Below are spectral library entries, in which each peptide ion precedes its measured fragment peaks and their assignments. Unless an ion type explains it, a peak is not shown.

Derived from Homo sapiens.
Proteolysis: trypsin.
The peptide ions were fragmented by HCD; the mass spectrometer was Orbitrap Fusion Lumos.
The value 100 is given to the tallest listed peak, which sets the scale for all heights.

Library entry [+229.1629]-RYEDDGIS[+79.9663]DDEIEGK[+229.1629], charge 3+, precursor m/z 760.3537
230.170 = 100 tag ion
433.297 = 17 y2+
562.340 = 13 y3+
376.276 = 11 y1+
454.719 = 10 b5++
397.205 = 7 b4++
891.404 = 6 b5-NH3+
793.403 = 5 b4+
908.433 = 4 b5+
948.425 = 4 b6-NH3+
532.307 = 4 b2-NH3+
776.377 = 4 b4-NH3+
675.424 = 4 y4+
544.329 = 4 y3-H2O+
689.309 = 4 b10-H3PO4++
661.349 = 3 b3-NH3+
386.272 = 3 b1+
339.692 = 2 b3++
1262.576 = 2 b9-H3PO4+
1377.606 = 2 b10-H3PO4+
965.451 = 2 b6+
Chance of being right: 99%

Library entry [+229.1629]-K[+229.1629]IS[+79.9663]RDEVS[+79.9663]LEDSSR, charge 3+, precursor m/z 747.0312
230.170 = 100 tag ion
349.183 = 34 y3+
175.119 = 28 y1+
158.092 = 13 y1-NH3+
245.124 = 7 y2-NH3+
1003.469 = 6 y9-H3PO4+
874.427 = 6 y8-H3PO4+
464.209 = 6 y4+
331.172 = 5 y3-H2O+
587.426 = 5 b1+
262.151 = 5 y2+
706.337 = 4 y6+
559.433 = 4 a1+
585.357 = 3 b6-H3PO4++
350.759 = 2 b2++
Chance of being right: 99%

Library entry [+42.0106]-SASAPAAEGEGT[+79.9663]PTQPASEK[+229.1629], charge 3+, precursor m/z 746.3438
270.109 = 100 b3-H2O+
230.170 = 65 tag ion
760.440 = 58 y5+
169.097 = 39 int. AP
376.276 = 34 y1+
592.350 = 30 y3+
183.076 = 28 b2-H2O+
240.134 = 25 int. APA
141.102 = 24 int. AP-CO
663.388 = 22 y4+
341.146 = 18 b4-H2O+
505.318 = 15 y2+
369.177 = 12 int. PAAE
288.119 = 10 b3+
309.156 = 10 int. PTQ-H2O
201.087 = 9 b2+
260.124 = 6 a3+
871.472 = 6 y6-NH3+
742.429 = 5 y5-H2O+
327.166 = 5 int. PTQ
426.199 = 4 int. PAAEG
555.241 = 4 int. PAAEGE
527.246 = 3 b6+
487.307 = 3 y2-H2O+
435.747 = 3 y6-H2O++
574.340 = 3 y3-H2O+
438.199 = 3 b5-H2O+
1086.598 = 2 y8+
989.545 = 2 y7+
509.234 = 2 b6-H2O+
Chance of being right: 99%

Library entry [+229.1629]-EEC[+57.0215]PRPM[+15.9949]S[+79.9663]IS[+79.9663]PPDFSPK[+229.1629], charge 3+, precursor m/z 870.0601
230.170 = 100 tag ion
473.328 = 74 y2+
488.255 = 28 b2+
884.413 = 24 b5-NH3+
376.276 = 20 y1+
707.429 = 19 y4+
648.286 = 19 b3+
359.213 = 18 b1+
620.290 = 14 a3+
1016.563 = 11 y7+
919.507 = 11 y6+
331.218 = 10 a1+
310.140 = 8 int. PPD
560.360 = 8 y3+
542.348 = 7 y3-H2O+
360.155 = 7 int. PDF
Chance of being right: 99%